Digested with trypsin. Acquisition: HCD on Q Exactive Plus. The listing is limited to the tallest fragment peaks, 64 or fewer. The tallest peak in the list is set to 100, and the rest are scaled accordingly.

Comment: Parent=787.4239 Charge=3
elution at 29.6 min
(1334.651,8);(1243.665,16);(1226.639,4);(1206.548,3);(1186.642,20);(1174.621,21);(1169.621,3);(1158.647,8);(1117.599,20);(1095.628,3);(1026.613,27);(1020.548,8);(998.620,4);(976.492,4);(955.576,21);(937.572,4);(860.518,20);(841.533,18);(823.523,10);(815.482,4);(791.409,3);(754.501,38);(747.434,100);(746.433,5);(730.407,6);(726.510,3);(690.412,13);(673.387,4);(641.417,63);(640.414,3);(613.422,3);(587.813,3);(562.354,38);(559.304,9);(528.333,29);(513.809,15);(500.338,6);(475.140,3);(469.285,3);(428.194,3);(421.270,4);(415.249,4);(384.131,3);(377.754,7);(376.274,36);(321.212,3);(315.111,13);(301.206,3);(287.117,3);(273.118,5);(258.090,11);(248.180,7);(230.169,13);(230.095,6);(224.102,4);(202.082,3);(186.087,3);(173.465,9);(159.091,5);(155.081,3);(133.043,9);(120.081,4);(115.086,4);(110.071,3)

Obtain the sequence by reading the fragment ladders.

Precursor neutral mass is 2359.250 Da (m/z 787.4239, charge state 3+).

The y ladder begins at 19.018 (water plus a proton) and is read from the C-terminus:
y1 376.274: +357.256 = K(+229.16)
y2 562.354: +186.080 = W
y3 690.412: +128.058 = Q
y4 747.434: +57.022 = G
y5 860.518: +113.084 = L/I
y6 1020.548: +160.030 = C(+57.02)
y7 1117.599: +97.051 = P
y8 1174.621: +57.022 = G
y9 1334.651: +160.030 = C(+57.02)
What remains between the final y ion and the whole peptide (MH+)? 1025.61 = an unresolved gap

b series, reading in from the N-terminus, initial value a proton (1.007):
b1 301.206: +300.199 = A with the terminal +229.16
b? 415.249: +114.043 = perhaps N, or G + G
b? 528.333: +113.084 = L/I
b? 641.417: +113.084 = L/I
b? 754.501: +113.084 = L/I
b? 841.533: +87.032 = S
b? 955.576: +114.043 = N
b? 1026.613: +71.037 = A
b? 1186.642: +160.029 = C(+57.02)
b? 1243.665: +57.023 = G

Partial sequence: [TMT6plex]-A[gap 114.043]LLLSNAC[Carbamidomethyl]GPC[Carbamidomethyl]LGQWK[TMT6plex]. L is written for L/I.

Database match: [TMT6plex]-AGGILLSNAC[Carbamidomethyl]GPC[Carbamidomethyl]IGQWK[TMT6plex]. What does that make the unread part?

Gap 114.043 -> GG (114.043)
Peptide mass: 2359.255 Da (calculated).

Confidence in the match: 99%
Identified fragments: imm C(cam) 133.043; int GP 155.081; imm W 159.091; int NA 186.087; int SN 202.082; int PC[Carbamidomethyl]-CO 230.095; tag ion 230.169; int PC[Carbamidomethyl] 258.090; int SNA 273.118; b1+ 301.206; int C[Carbamidomethyl]GP 315.111; y1+ 376.274; b3+ 415.249; int GPC[Carbamidomethyl]I 428.194; int C[Carbamidomethyl]GPC[Carbamidomethyl] 475.140; a4+ 500.338; b4+ 528.333; y7++ 559.304; y2+ 562.354; y8++ 587.813; a5+ 613.422; b5+ 641.417; y3-NH3+ 673.387; y3+ 690.412; a6+ 726.510; y4-NH3+ 730.407; y4+ 747.434; b6+ 754.501; b7-H2O+ 823.523; b7+ 841.533; y5+ 860.518; b8-H2O+ 937.572; b8+ 955.576; a9+ 998.620; y6+ 1020.548; b9+ 1026.613; y7+ 1117.599; a10+ 1158.647; b10-NH3+ 1169.621; y8+ 1174.621; b10+ 1186.642; b11-NH3+ 1226.639; b11+ 1243.665; y9+ 1334.651